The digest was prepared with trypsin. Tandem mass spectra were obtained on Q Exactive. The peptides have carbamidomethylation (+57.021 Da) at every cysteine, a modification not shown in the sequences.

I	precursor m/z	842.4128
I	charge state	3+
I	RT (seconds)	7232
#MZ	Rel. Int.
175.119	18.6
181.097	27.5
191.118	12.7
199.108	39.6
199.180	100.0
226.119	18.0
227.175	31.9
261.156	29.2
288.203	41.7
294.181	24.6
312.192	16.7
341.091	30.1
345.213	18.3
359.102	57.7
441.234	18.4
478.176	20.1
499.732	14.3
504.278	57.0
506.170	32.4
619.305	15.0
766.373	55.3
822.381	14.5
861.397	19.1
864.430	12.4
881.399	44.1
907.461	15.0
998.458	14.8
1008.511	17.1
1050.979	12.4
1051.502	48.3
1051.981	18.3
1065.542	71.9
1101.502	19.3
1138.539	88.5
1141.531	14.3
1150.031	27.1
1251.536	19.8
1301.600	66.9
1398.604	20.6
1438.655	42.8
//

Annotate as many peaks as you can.
175.119 = y1 +R | 288.203 = y2 +L | 504.278 = y4 +SE | 619.305 = y5 +D | 766.373 = y6 +F | 881.399 = y7 +D | 1051.502 = y9 +GI | 1138.539 = y10 +S | 1301.600 = y11 +Y | 1438.655 = y12 +H | 1050.979 = y17++ | 1101.502 = y18++ +T | 1150.031 = y19++ +P | 227.175 = b2 +II | 199.180 = a2 | 181.097 = internal PT-H2O | 199.108 = internal PT | 294.181 = internal IPT-H2O | 312.192 = internal IPT | 441.234 = internal PTLE

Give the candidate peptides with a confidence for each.
- IIPTLEEYQHYSGIDFDSELR | 99%

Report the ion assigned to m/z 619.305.
The ion y5 gives the peak at m/z 619.305; it corresponds to the last 5 residues (DSELR), charge 1+.

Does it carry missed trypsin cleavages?
There are none.

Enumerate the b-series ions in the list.
b2.